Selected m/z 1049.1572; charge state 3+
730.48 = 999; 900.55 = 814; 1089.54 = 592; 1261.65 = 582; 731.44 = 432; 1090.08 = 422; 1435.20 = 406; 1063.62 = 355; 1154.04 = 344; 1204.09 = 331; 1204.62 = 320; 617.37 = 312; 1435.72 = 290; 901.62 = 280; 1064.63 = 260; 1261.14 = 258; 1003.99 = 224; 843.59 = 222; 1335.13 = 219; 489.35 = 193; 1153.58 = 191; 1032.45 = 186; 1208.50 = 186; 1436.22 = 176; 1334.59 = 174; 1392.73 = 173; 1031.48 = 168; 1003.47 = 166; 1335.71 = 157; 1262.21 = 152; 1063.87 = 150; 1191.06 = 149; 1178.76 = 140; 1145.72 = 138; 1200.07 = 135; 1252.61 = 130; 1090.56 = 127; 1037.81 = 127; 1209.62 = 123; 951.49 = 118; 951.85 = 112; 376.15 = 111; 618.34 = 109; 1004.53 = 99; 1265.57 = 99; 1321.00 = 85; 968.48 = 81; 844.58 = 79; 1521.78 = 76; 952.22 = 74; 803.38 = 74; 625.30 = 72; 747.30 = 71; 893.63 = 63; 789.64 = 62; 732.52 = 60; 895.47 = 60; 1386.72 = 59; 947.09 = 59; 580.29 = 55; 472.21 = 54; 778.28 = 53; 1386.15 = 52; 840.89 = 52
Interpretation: FESNFNTQATNRNTDGST[Dehydrated]DYGILQINSR
Est. probability: 45%
Could also be: FESNFNTQATNRNT[Dehydrated]DGSTDYGILQINSR (prob. 20%); FESNFNTQATNRNTDGS[Dehydrated]TDYGILQINSR (prob. 10%); FESNFNTQATNRNTD[Dehydrated]GSTDYGILQINSR (prob. 5%); another sequence or form (prob. 20%)
Localization is not certain.
Ion assignments (top candidate):
m/z 730.48: y(6)+
m/z 900.55: y(8)+
m/z 1089.54: y(20)++
m/z 1261.65: y(11)+
m/z 731.44: y(6)+ M+1
m/z 1435.20: y(26)++
m/z 1063.62: y(9)+
m/z 1154.04: y(21)++
m/z 1204.09: y(22)++
m/z 617.37: y(5)+
m/z 901.62: y(8)+ M+1
m/z 1261.14: y(23)++
m/z 1003.99: y(18)++
m/z 843.59: y(7)+
m/z 1335.13: y(24)++
m/z 489.35: y(4)+
m/z 1208.50: b(22)++
m/z 1392.73: b(12)-H2O+
m/z 1178.76: y(10)+
m/z 376.15: y(3)+
m/z 618.34: y(5)+ M+1
m/z 1265.57: b(23)++
m/z 968.48: b(8)+
m/z 844.58: y(7)+ M+1
m/z 625.30: b(5)+
m/z 472.21: y(4)-NH3+

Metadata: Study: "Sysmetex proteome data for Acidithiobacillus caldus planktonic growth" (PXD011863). Sample source (organism): Acidithiobacillus caldus. Digestion was done with trypsin. Spectra were acquired on LTQ Orbitrap Elite. The fragment scans are low resolution (about ±0.5 m/z).